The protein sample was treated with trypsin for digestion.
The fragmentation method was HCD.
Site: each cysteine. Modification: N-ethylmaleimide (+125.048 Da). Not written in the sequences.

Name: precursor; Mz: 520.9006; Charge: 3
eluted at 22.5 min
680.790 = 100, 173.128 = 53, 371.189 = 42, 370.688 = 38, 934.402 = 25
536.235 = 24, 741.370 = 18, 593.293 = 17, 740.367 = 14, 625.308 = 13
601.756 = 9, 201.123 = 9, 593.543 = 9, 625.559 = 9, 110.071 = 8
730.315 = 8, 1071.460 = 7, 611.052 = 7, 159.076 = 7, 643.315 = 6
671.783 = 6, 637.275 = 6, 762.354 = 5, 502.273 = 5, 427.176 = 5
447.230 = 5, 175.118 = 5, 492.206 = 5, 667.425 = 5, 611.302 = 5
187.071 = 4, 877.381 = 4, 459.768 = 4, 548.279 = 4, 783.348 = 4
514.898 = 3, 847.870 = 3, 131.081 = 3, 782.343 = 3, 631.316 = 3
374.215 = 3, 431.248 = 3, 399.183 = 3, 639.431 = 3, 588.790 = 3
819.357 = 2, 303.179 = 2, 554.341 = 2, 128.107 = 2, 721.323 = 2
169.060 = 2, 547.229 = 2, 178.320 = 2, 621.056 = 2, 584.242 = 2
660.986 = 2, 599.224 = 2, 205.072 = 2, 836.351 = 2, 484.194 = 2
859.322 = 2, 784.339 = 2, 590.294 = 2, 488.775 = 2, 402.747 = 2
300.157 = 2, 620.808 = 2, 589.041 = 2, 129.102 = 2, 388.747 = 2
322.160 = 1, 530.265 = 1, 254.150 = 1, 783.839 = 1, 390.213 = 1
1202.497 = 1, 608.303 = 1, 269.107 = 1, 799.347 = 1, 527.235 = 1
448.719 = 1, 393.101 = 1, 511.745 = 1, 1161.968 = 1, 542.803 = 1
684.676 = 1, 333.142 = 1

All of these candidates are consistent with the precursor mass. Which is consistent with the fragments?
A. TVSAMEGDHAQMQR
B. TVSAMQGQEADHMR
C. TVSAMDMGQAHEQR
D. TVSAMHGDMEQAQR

Candidate D: TVSAMHGDMEQAQR. b and y ions with a match: 10 for A, 9 for B, 10 for C and 17 for D.

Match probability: 0.99
Interpreted peaks: H immonium (110.071); internal SA-CO (131.081); internal SA (159.076); a2 (173.128); y1 (175.118); b2 (201.123); internal MH (269.107); y2 (303.179); y3 (374.215); internal SAMH (427.176); y4 (502.273); precursor-H2O^3 (514.898); y9-H2O^2 (527.235); y9^2 (536.235); y10^2 (601.756); y5 (631.316); y11^2 (637.275); y12-H2O^2 (671.783); y12^2 (680.790); y13-H2O^2 (721.323); y13^2 (730.315); y6 (762.354); b8 (799.347); y7 (877.381); y8 (934.402); y9 (1071.460); y10 (1202.497)